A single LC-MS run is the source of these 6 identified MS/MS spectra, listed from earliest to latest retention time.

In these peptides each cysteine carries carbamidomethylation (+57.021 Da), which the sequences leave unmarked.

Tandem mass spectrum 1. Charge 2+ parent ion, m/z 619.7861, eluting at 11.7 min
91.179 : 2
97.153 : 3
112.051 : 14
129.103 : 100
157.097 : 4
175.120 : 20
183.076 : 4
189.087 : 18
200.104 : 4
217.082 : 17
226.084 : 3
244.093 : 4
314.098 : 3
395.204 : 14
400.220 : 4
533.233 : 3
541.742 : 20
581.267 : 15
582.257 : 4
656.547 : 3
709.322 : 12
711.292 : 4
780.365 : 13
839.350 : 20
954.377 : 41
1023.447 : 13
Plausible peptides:
1. GVKDGAEEYDR (confidence 99%)
Modified residues: none
Chemical formula: C51H79N15O21
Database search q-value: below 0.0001
Organism: Paracoccus denitrificans
Precursor neutral mass: 1237.558 Da
Assigned peaks:
91.179 : 2 ?
97.153 : 3 ?
112.051 : 14 ?
129.103 : 100 a2
157.097 : 4 b2
175.120 : 20 y1
183.076 : 4 ?
189.087 : 18 ?
200.104 : 4 ?
217.082 : 17 ?
226.084 : 3 ?
244.093 : 4 int(DGA)
314.098 : 3 ?
395.204 : 14 ?
400.220 : 4 b4
533.233 : 3 y9-NH3++
541.742 : 20 y9++
581.267 : 15 ?
582.257 : 4 y4
656.547 : 3 ?
709.322 : 12 ?
711.292 : 4 y5
780.365 : 13 ?
839.350 : 20 y7
954.377 : 41 y8
1023.447 : 13 ?

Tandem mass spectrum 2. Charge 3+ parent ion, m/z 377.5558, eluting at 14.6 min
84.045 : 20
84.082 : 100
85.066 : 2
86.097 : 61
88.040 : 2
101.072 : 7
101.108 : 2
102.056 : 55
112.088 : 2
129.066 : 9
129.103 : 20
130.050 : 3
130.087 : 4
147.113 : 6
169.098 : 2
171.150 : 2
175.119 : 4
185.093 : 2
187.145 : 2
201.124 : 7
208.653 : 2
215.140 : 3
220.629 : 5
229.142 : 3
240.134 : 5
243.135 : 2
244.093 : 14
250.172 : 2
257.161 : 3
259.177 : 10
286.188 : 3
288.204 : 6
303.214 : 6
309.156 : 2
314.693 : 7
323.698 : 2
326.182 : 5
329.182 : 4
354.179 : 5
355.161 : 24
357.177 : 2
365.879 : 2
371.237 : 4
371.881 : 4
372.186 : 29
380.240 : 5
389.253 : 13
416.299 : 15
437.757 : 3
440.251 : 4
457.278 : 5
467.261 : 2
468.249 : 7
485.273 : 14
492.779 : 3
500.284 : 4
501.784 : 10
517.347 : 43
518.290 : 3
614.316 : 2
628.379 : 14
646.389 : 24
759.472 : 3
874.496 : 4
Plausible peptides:
1. KGADIETLRK (confidence 99%)
Modified residues: none
Chemical formula: C48H87N15O16
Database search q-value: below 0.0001
Organism: Paracoccus denitrificans
Precursor neutral mass: 1129.646 Da
Assigned peaks:
84.045 : 20 imm(E-H2O)
84.082 : 100 imm(K-NH3)
85.066 : 2 ?
86.097 : 61 imm(L/I)
88.040 : 2 imm(D)
101.072 : 7 int(GA-CO)
101.108 : 2 a1
102.056 : 55 imm(E)
112.088 : 2 imm(R-NH3)
129.066 : 9 int(GA)
129.103 : 20 y1-H2O
130.050 : 3 ?
130.087 : 4 y1-NH3
147.113 : 6 y1
169.098 : 2 b2-NH3
171.150 : 2 ?
175.119 : 4 ?
185.093 : 2 ?
187.145 : 2 int(TL-CO)
201.124 : 7 ?
208.653 : 2 y3++
215.140 : 3 int(TL)
220.629 : 5 ?
229.142 : 3 ?
240.134 : 5 b3-NH3
243.135 : 2 int(IE)
244.093 : 14 int(GAD)
250.172 : 2 y4-H2O++
257.161 : 3 b3
259.177 : 10 y4++
286.188 : 3 y2-NH3
288.204 : 6 ?
303.214 : 6 y2
309.156 : 2 ?
314.693 : 7 y5-H2O++
323.698 : 2 y5++
326.182 : 5 ?
329.182 : 4 ?
354.179 : 5 b4-H2O
355.161 : 24 b4-NH3
357.177 : 2 int(GADI)
365.879 : 2 ?
371.237 : 4 y6-H2O++
371.881 : 4 parent-NH3+++
372.186 : 29 b4
380.240 : 5 y6++
389.253 : 13 ?
416.299 : 15 y3
437.757 : 3 y7++
440.251 : 4 ?
457.278 : 5 a5
467.261 : 2 b5-H2O
468.249 : 7 b5-NH3
485.273 : 14 b5
492.779 : 3 b9++
500.284 : 4 int(ETLR)
501.784 : 10 y9++
517.347 : 43 y4
518.290 : 3 ?
614.316 : 2 b6
628.379 : 14 y5-H2O
646.389 : 24 y5
759.472 : 3 y6
874.496 : 4 y7

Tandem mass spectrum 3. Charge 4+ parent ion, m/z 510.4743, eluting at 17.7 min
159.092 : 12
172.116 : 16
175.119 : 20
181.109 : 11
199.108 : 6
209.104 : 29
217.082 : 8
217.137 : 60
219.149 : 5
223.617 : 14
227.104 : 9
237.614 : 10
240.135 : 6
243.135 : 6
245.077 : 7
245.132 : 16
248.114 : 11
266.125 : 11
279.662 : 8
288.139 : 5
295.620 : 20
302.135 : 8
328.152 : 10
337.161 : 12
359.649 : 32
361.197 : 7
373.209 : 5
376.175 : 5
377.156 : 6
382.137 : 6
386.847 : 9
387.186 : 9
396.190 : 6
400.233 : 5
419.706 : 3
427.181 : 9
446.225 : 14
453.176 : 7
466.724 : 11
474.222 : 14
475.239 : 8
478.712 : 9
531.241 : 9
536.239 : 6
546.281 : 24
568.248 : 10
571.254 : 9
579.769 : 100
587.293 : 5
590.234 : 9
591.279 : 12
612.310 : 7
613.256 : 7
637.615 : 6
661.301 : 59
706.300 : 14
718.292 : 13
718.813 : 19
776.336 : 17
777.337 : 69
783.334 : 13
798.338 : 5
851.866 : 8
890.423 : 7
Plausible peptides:
1. GAHAHEDYPERDDANWR (confidence 99%)
Modified residues: none
Chemical formula: C86H119N29O30
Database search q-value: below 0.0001
Organism: Paracoccus denitrificans
Precursor neutral mass: 2037.868 Da
Assigned peaks:
159.092 : 12 imm(W)
172.116 : 16 ?
175.119 : 20 y1
181.109 : 11 int(AH-CO)
199.108 : 6 int(PE-CO)
209.104 : 29 int(AH)
217.082 : 8 int(ED-CO)
217.137 : 60 ?
219.149 : 5 ?
223.617 : 14 ?
227.104 : 9 int(PE)
237.614 : 10 b5++
240.135 : 6 ?
243.135 : 6 ?
245.077 : 7 int(ED)
245.132 : 16 ?
248.114 : 11 b3-H2O
266.125 : 11 b3
279.662 : 8 ?
288.139 : 5 ?
295.620 : 20 ?
302.135 : 8 b6++
328.152 : 10 ?
337.161 : 12 b4
359.649 : 32 b7++
361.197 : 7 y2
373.209 : 5 ?
376.175 : 5 ?
377.156 : 6 ?
382.137 : 6 int(HED)
386.847 : 9 y9+++
387.186 : 9 ?
396.190 : 6 ?
400.233 : 5 ?
419.706 : 3 ?
427.181 : 9 ?
446.225 : 14 a5
453.176 : 7 int(AHED)
466.724 : 11 y7++
474.222 : 14 b5
475.239 : 8 y3
478.712 : 9 ?
531.241 : 9 y8++
536.239 : 6 ?
546.281 : 24 y4
568.248 : 10 y13+++
571.254 : 9 y9-NH3++
579.769 : 100 y9++
587.293 : 5 ?
590.234 : 9 ?
591.279 : 12 ?
612.310 : 7 ?
613.256 : 7 int(PERDD)
637.615 : 6 y15+++
661.301 : 59 y5
706.300 : 14 ?
718.292 : 13 b7
718.813 : 19 y11++
776.336 : 17 y6
777.337 : 69 ?
783.334 : 13 y12++
798.338 : 5 ?
851.866 : 8 y13++
890.423 : 7 ?

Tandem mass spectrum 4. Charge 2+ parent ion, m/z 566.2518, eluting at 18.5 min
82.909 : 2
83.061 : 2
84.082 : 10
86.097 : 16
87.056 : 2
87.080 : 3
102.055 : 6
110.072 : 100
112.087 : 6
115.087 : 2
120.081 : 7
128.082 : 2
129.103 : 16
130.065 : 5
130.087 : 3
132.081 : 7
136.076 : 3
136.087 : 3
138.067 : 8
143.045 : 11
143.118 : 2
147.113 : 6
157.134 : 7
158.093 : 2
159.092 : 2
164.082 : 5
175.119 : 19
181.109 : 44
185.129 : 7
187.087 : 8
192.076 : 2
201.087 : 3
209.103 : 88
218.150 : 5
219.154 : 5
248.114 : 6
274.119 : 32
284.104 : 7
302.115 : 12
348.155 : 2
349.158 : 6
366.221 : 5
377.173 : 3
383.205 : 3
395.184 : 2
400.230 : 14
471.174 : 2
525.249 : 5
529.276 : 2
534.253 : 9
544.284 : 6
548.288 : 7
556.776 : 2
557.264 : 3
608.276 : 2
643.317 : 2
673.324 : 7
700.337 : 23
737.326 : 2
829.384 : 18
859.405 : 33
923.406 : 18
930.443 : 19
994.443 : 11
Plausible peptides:
1. HAWEANTM(ox)R (confidence 99%)
Modified residues: oxidation on M8
Chemical formula: C47H70N16O15S
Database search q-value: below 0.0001
Organism: Paracoccus denitrificans
Precursor neutral mass: 1130.489 Da
Assigned peaks:
82.909 : 2 ?
83.061 : 2 ?
84.082 : 10 ?
86.097 : 16 ?
87.056 : 2 imm(N)
87.080 : 3 ?
102.055 : 6 imm(E)
110.072 : 100 imm(H)
112.087 : 6 imm(R-NH3)
115.087 : 2 ?
120.081 : 7 ?
128.082 : 2 ?
129.103 : 16 ?
130.065 : 5 ?
130.087 : 3 ?
132.081 : 7 ?
136.076 : 3 ?
136.087 : 3 ?
138.067 : 8 ?
143.045 : 11 ?
143.118 : 2 ?
147.113 : 6 ?
157.134 : 7 ?
158.093 : 2 y1-NH3
159.092 : 2 imm(W)
164.082 : 5 ?
175.119 : 19 y1
181.109 : 44 a2
185.129 : 7 ?
187.087 : 8 ?
192.076 : 2 ?
201.087 : 3 int(EA)
209.103 : 88 b2
218.150 : 5 ?
219.154 : 5 ?
248.114 : 6 ?
274.119 : 32 ?
284.104 : 7 ?
302.115 : 12 ?
348.155 : 2 ?
349.158 : 6 ?
366.221 : 5 ?
377.173 : 3 b3-H2O
383.205 : 3 ?
395.184 : 2 b3
400.230 : 14 ?
471.174 : 2 ?
525.249 : 5 ?
529.276 : 2 ?
534.253 : 9 parent-CH4SO++
544.284 : 6 y5-CH4SO
548.288 : 7 ?
556.776 : 2 ?
557.264 : 3 ?
608.276 : 2 ?
643.317 : 2 ?
673.324 : 7 y6-CH4SO
700.337 : 23 ?
737.326 : 2 y6
829.384 : 18 ?
859.405 : 33 y7-CH4SO
923.406 : 18 y7
930.443 : 19 y8-CH4SO
994.443 : 11 y8

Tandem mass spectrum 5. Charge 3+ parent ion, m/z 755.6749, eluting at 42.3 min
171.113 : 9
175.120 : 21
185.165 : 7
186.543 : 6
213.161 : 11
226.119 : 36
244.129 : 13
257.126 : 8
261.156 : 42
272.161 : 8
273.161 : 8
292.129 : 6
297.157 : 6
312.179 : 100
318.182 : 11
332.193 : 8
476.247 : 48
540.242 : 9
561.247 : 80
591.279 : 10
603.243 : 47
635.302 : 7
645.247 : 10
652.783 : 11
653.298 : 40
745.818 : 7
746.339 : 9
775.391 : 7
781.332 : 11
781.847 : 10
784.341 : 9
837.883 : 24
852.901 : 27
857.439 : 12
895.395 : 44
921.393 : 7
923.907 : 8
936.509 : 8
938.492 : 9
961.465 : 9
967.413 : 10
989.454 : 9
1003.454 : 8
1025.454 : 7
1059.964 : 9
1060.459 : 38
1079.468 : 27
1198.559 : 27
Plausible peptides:
1. RAMSDERDEDVWAIDGSANK (confidence 99%)
Modified residues: none
Chemical formula: C92H145N29O36S
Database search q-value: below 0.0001
Organism: Paracoccus denitrificans
Precursor neutral mass: 2264.003 Da
Assigned peaks:
171.113 : 9 ?
175.120 : 21 ?
185.165 : 7 ?
186.543 : 6 ?
213.161 : 11 ?
226.119 : 36 ?
244.129 : 13 y2-NH3
257.126 : 8 ?
261.156 : 42 y2
272.161 : 8 ?
273.161 : 8 ?
292.129 : 6 ?
297.157 : 6 ?
312.179 : 100 ?
318.182 : 11 ?
332.193 : 8 y3
476.247 : 48 y5
540.242 : 9 ?
561.247 : 80 b5
591.279 : 10 y6
603.243 : 47 b10++
635.302 : 7 ?
645.247 : 10 ?
652.783 : 11 b11++
653.298 : 40 ?
745.818 : 7 b12++
746.339 : 9 ?
775.391 : 7 y8
781.332 : 11 b13++
781.847 : 10 ?
784.341 : 9 ?
837.883 : 24 b14++
852.901 : 27 y15++
857.439 : 12 ?
895.395 : 44 b15++
921.393 : 7 ?
923.907 : 8 b16++
936.509 : 8 ?
938.492 : 9 ?
961.465 : 9 y9
967.413 : 10 b17++
989.454 : 9 ?
1003.454 : 8 ?
1025.454 : 7 ?
1059.964 : 9 b19++
1060.459 : 38 ?
1079.468 : 27 ?
1198.559 : 27 ?

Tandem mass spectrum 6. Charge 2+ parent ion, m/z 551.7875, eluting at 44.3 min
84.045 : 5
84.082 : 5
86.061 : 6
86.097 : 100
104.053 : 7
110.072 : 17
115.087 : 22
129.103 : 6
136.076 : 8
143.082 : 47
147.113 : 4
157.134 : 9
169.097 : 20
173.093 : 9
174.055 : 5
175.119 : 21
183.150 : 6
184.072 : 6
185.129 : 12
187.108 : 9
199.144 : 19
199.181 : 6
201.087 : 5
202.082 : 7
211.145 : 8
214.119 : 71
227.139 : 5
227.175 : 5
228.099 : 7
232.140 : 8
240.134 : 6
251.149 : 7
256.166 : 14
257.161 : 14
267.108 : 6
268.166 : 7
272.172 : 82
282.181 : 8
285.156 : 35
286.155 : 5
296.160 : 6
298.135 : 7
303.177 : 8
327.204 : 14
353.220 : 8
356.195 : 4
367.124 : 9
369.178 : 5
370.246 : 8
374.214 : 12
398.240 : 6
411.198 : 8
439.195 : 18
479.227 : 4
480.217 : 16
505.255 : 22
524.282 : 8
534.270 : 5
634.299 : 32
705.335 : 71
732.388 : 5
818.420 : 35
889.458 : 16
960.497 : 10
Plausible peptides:
1. AAAALAEMAAGR (confidence 99%)
Modified residues: none
Chemical formula: C45H79N15O15S
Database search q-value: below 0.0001
Organism: Paracoccus denitrificans
Precursor neutral mass: 1101.560 Da
Assigned peaks:
84.045 : 5 imm(E-H2O)
84.082 : 5 ?
86.061 : 6 ?
86.097 : 100 imm(L/I)
104.053 : 7 imm(M)
110.072 : 17 ?
115.087 : 22 a2
129.103 : 6 ?
136.076 : 8 ?
143.082 : 47 b2
147.113 : 4 ?
157.134 : 9 int(AL-CO)
169.097 : 20 ?
173.093 : 9 int(AE-CO)
174.055 : 5 ?
175.119 : 21 y1
183.150 : 6 ?
184.072 : 6 ?
185.129 : 12 int(AL)
187.108 : 9 ?
199.144 : 19 ?
199.181 : 6 ?
201.087 : 5 int(AE)
202.082 : 7 ?
211.145 : 8 ?
214.119 : 71 b3
227.139 : 5 ?
227.175 : 5 ?
228.099 : 7 ?
232.140 : 8 y2
240.134 : 6 ?
251.149 : 7 ?
256.166 : 14 int(AAL)
257.161 : 14 a4
267.108 : 6 ?
268.166 : 7 ?
272.172 : 82 ?
282.181 : 8 ?
285.156 : 35 b4
286.155 : 5 y3-NH3
296.160 : 6 ?
298.135 : 7 ?
303.177 : 8 y3
327.204 : 14 int(AAAL)
353.220 : 8 ?
356.195 : 4 ?
367.124 : 9 ?
369.178 : 5 ?
370.246 : 8 a5
374.214 : 12 y4
398.240 : 6 b5
411.198 : 8 ?
439.195 : 18 ?
479.227 : 4 ?
480.217 : 16 ?
505.255 : 22 y5
524.282 : 8 ?
534.270 : 5 ?
634.299 : 32 y6
705.335 : 71 y7
732.388 : 5 ?
818.420 : 35 y8
889.458 : 16 y9
960.497 : 10 y10

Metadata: The sample material stems from Paracoccus denitrificans PD1222. For digestion, trypsin was used. The experiment used Q Exactive as its mass spectrometer.